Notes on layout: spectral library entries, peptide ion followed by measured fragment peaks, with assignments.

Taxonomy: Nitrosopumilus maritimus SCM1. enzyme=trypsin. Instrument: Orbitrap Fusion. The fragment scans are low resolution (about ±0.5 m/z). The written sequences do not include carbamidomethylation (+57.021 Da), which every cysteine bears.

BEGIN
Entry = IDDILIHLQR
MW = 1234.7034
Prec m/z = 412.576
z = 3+
peak_mz	INTENSITY	label
120.12	10
129.12	7
130.09	5
136.11	5
147.11	4
157.14	6	y1-H2O
159.05	3
175.17	21	y1
177.12	6
183.16	12
185.13	4
199.23	15
201.11	36	a2
203.12	7
211.16	3	b2-H2O
223.22	5
227.17	9
228.28	3
229.12	21	b2
230.17	4
231.11	19
242.19	4
243.17	3
251.15	10
277.18	25
277.67	7
286.20	5
303.22	14	y2
316.13	6	a3
333.76	9	y5^2
334.26	4
342.24	9	b6^2
344.20	43	b3
345.19	8
357.25	3
364.23	12
375.30	3
390.28	15	y6^2
390.78	8
416.28	31	y3
417.29	9	y3+i
446.83	6	y7^2
447.30	5
457.23	12	b4
458.25	5
470.36	3
504.30	8	y8^2
536.32	10	y4-NH3
537.20	3	y4-NH3+i
553.35	100	y4
554.37	35	y4+i
555.36	6
561.80	11	y9^2
562.31	5
587.39	4
621.38	10
666.43	68	y5
667.44	24	y5+i
668.44	5
779.53	43	y6
779.95	4
780.52	24
781.54	7
892.56	4	y7
END
Confidence in the match: 0.99

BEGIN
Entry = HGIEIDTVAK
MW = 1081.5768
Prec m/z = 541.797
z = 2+
peak_mz	INTENSITY	label
110.10	100
129.14	98	y1-H2O
130.11	44
136.13	17
147.08	89	y1
156.05	23
169.15	21
173.12	27
175.11	20
183.12	21
187.17	76
188.11	17
195.10	62	b2
197.09	18
200.17	100	y2-H2O
201.11	39
218.22	67	y2
258.16	17
260.20	37
261.14	23
271.21	17
272.14	24
285.15	30
308.20	22	b3
338.17	48
412.27	26
413.32	30
418.27	40	y4
437.31	24	b4
510.32	20
532.82	34	precursor-H2O^2
533.30	32	y5
639.39	17
640.33	18
647.34	17	b6-H2O
665.33	48	b6
666.38	19	b6+i
710.35	21
728.47	19
734.44	17
738.40	29	a7
739.36	24
740.41	19
748.37	27	b7-H2O
766.42	46	b7
767.43	22	b7+i
775.44	23	y7
797.49	17
811.47	19
822.43	27
823.47	18
837.42	28	a8
854.45	30
855.41	40
856.46	17
865.50	28	b8
867.42	34
868.42	25
888.53	25	y8
936.52	25	b9
937.46	28
945.63	82	y9
946.56	37	y9+i
952.41	22
END
Confidence in the match: 0.99

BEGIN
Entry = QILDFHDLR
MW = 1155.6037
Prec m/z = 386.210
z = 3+
peak_mz	INTENSITY	label
110.21	46	immonium H
120.26	30	immonium F
129.22	83
130.16	10
147.27	8
157.23	17	y1-H2O
158.24	5
169.25	5
171.23	4
175.26	22	y1
183.22	5
196.29	40
197.24	49
198.28	7
199.27	4
201.22	9
214.26	11	a2
218.27	16
224.27	17
225.21	6
229.19	11
235.22	15
253.19	12
257.20	4
268.25	4
270.74	83	y4^2
271.25	28
284.27	19
285.22	15
288.31	100	y2
289.26	14
326.79	5
327.30	5	a3
331.31	13
337.34	9	b3-H2O
344.29	35	y5^2
344.78	16
355.33	11	b3
380.32	8	precursor-H2O^3
380.67	7
400.27	9
401.76	21	y6^2
402.27	11
403.30	51	y3
404.31	9	y3+i
444.39	5
452.34	30	b4-H2O
453.31	9	b4-H2O+i
458.33	9	y7^2
458.79	7
501.40	33
502.40	11
515.28	7
540.37	34	y4
541.34	11	y4+i
571.36	5
599.40	5	b5-H2O
614.48	41
615.48	15
628.35	5
687.40	17	y5
688.38	6	y5+i
802.46	18	y6
803.44	9	y6+i
END
Confidence in the match: 0.99

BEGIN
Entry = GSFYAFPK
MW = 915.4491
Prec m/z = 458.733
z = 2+
peak_mz	INTENSITY	label
99.17	11
110.19	8
117.17	13	a2
120.18	100	immonium F
121.15	8
127.20	3	b2-H2O
129.21	23	y1-H2O
130.15	8
136.15	22	immonium Y
145.13	11	b2
147.16	16	y1
173.22	65
174.20	6
187.20	4
199.28	3
201.21	10
207.21	14
217.17	3
226.22	18	y2-H2O
227.18	6
235.19	11
244.26	99	y2
245.21	13
246.15	4
252.19	4
261.23	9
274.17	15	b3-H2O
283.20	23
284.19	4
301.22	3
311.16	10
332.27	7
348.25	3
365.28	8
382.25	15
383.26	4
387.34	4
391.31	22	y3
392.27	6	y3+i
415.24	3
445.32	4	y4-NH3
449.82	4	precursor-H2O^2
450.31	4
462.35	35	y4
463.35	11	y4+i
473.31	8
473.83	3
501.35	3
513.31	3
528.33	3
529.30	4
530.36	7
530.87	3
546.38	7
586.87	5
625.42	53	y5
626.35	20	y5+i
626.70	3
627.37	3
645.43	6
772.45	19	y6
773.49	9	y6+i
808.51	8
809.49	4
END
Confidence in the match: 0.99

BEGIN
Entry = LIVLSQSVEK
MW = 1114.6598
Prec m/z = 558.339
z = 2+
peak_mz	INTENSITY	label
120.11	1
129.10	2	y1-H2O
147.11	3	y1
157.11	1
173.11	6
185.20	11
199.21	81	a2
199.63	1
200.18	8
201.11	5
213.22	8
216.10	2
227.22	54	b2
228.19	6
258.14	2
268.23	1
276.16	4	y2
281.18	2
285.10	1
300.29	2
326.30	16	b3
327.26	4
375.25	3	y3
381.27	2
384.26	3
399.33	1
411.27	1
436.33	2
436.67	1
445.13	1
445.46	1
462.33	8	y4
463.23	2	y4+i
497.33	3
513.27	1
515.34	3
531.34	1
548.39	3
548.78	1
573.34	2
590.38	5	y5
591.39	2	y5+i
596.35	2
626.36	1
636.39	1
673.53	1
677.41	48	y6
678.41	13	y6+i
716.38	2
743.41	1
772.53	2
773.51	2
790.51	53	y7
791.52	19	y7+i
803.45	5
871.52	3	y8-H2O
872.57	2
889.56	100	y8
890.10	2
890.54	47
891.06	3
916.49	7
1002.66	5	y9
1003.64	2	y9+i
END
Confidence in the match: 0.99

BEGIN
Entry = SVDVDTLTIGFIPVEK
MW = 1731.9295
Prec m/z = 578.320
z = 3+
peak_mz	INTENSITY	label
147.17	7	y1
157.14	7
159.09	58	a2
160.11	5
169.12	6	b2-H2O
187.14	36	b2
197.17	7
201.14	5
205.12	6
215.14	13
217.15	6
233.13	6
258.10	6
276.17	15	y2
302.23	12	b3
312.25	5
316.22	5
318.22	7
326.24	10
330.16	8
373.24	5	a4
401.20	8	b4
407.24	5	b8-H2O^2
413.26	10
414.20	5
431.22	10
454.31	6	y4-H2O
472.34	100	y4
473.32	22	y4+i
516.30	5	b5
526.28	8
527.37	6
533.35	5
581.28	6
585.41	14	y5
586.49	6	y5+i
599.38	9	b6-H2O
600.41	7
609.25	6
617.28	7	b6
627.39	10
645.33	5
694.39	5
712.43	5	b7-H2O
732.46	18	y6
733.47	9	y6+i
749.92	11
750.48	8
752.45	6
765.50	5
775.94	9
789.49	74	y7
789.94	7
790.50	36
791.50	6
795.44	6
811.46	9
813.38	9	b8-H2O
814.42	6	b8-H2O+i
831.43	6	b8
902.57	17	y8
903.56	8	y8+i
1003.61	13	y9
1004.61	7	y9+i
END
Confidence in the match: 0.99